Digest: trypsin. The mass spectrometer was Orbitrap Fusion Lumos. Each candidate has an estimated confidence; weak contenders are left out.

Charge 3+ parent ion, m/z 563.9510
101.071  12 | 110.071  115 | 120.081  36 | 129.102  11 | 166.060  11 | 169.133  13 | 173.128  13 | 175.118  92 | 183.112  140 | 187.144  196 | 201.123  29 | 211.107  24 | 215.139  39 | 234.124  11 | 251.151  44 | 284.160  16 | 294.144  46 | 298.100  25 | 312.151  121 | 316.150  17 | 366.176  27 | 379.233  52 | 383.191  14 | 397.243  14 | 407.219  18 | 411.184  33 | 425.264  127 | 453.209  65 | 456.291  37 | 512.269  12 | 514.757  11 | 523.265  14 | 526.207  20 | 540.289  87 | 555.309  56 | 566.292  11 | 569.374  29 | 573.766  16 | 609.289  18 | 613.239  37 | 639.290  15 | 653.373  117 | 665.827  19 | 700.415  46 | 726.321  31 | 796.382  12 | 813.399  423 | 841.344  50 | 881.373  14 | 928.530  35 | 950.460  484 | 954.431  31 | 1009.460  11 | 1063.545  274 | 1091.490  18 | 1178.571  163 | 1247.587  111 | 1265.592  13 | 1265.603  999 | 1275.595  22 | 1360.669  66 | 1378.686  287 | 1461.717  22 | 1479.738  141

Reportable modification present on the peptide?
Yes, the following: cyclisation to pyroglutamate on the N-terminus and carbamidomethylation on C9.

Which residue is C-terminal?
R = arginine.

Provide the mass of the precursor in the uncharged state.
(m/z − 1.00728) × 3 = 1688.831 Da.

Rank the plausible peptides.
#1 [-17.0265]-QVTLSDLHC[+57.0215]LDLHR [almost certain]

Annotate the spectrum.
101.071 is Imm-Q, 110.071 is Imm-H, 173.128 is int VT-CO, 175.118 is y1, 183.112 is a2, 187.144 is int TL-CO, 201.123 is int VT, 211.107 is b2, 215.139 is int TL, 251.151 is int LH, 284.160 is a3, 294.144 is b3-H2O, 312.151 is b3, 316.150 is int LSD, 366.176 is int DLH, 425.264 is y3, 453.209 is int SDLH, 512.269 is b5, 523.265 is y4-NH3, 526.207 is int DLHC[+57.0215], 540.289 is y4, 609.289 is b6-H2O, 653.373 is y5, 796.382 is y6-NH3, 813.399 is y6, 950.460 is y7, 1063.545 is y8, 1178.571 is y9, 1265.592 is b11, 1265.603 is y10, 1360.669 is b12-H2O, 1461.717 is y12-H2O, 1479.738 is y12

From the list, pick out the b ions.
b2, b3, b5 and b11.

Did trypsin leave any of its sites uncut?
None present.

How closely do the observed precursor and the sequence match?
Calculated m/z: 563.9508; error: +0.4 ppm.